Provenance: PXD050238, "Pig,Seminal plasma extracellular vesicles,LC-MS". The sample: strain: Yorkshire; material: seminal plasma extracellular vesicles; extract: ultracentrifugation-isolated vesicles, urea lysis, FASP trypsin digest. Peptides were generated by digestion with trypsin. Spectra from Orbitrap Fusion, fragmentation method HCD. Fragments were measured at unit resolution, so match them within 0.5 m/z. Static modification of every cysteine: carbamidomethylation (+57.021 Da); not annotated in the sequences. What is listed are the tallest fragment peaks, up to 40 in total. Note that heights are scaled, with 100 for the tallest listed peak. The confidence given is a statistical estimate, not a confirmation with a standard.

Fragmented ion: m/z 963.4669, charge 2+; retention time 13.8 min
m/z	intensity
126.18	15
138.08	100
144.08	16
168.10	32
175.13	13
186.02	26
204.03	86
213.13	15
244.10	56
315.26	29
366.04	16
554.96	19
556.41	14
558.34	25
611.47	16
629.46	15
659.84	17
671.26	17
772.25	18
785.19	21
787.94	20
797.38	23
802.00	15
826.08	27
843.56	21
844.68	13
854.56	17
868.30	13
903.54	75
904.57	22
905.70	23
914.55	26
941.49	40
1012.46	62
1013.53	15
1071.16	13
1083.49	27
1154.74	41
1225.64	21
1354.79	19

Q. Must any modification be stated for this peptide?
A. Nope.

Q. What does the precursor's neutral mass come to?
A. A neutral mass of 1924.919 Da follows from (m/z − 1.00728) × 2.

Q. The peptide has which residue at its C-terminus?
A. Lysine, symbol K.

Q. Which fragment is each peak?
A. y6 at 558.34, y7 +A at 629.46, y9 +PA at 797.38, y10 +G at 854.56, y11 +S at 941.49, y12 +A at 1012.46, y13 +A at 1083.49, y14 +A at 1154.74, y15 +A at 1225.64, y16 +E at 1354.79, b7 at 772.25, b8 +A at 843.56, b9 +A at 914.55, y7-H2O at 611.47, y2 or b2 at 244.10, y3 or b3 at 315.26, b8 iso1 at 844.68, y12 iso1 at 1013.53

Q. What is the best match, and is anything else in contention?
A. KDAEQEAAAASGPAAGGEAPK
Probability: 99%

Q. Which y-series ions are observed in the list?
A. y6, y7, y9, y10, y11, y12, y13, y14, y15 and y16.

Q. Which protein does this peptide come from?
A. Brain abundant membrane attached signal protein 1 (BASP1, A0A8D0PSH7), residues 105 to 125.

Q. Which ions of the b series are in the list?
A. b7, b8 and b9.

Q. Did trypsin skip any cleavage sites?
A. No cut occurred after K1, so the count is 1.